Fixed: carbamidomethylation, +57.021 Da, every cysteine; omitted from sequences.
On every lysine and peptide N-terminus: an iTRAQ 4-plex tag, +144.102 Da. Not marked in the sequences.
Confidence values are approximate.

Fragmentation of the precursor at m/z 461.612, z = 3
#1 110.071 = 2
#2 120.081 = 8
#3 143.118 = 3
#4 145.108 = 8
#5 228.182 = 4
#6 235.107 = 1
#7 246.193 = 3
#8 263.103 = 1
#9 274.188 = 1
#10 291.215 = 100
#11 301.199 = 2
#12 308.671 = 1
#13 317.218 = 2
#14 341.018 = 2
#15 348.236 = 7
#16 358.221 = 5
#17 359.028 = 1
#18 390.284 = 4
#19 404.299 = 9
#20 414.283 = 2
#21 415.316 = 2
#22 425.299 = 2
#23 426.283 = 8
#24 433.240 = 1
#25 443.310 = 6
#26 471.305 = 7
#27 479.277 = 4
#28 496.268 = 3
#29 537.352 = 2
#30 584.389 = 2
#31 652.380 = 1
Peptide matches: {"VNILFDFVK": "confident"}
Modifications: only the fixed ones | Theoretical neutral mass: 1381.8213 Da | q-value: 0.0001 | Protein match: Eukaryotic translation initiation factor 5 (Eif5, P59325) | Protein's organism: Mus musculus | Neutral mass: 1381.814 Da | Residues the ladder does not order: V1-N2
Interpreted peaks: 120.081: immonium F | 145.108: tag ion | 235.107: FD-CO internal | 263.103: FD internal | 274.188: y1-NH3 | 291.215: y1 | 358.221: b2 | 390.284: y2 | 443.310: a3 | 471.305: b3 | 537.352: y3 | 584.389: b4 | 652.380: y4

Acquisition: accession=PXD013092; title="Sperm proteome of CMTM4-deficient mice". Organism of origin: Mus musculus. Sample details: material: sperm; itraq mix: Cmtm4 knockout and wild type. The peptides result from digestion with trypsin. The mass spectrometer was Q Exactive.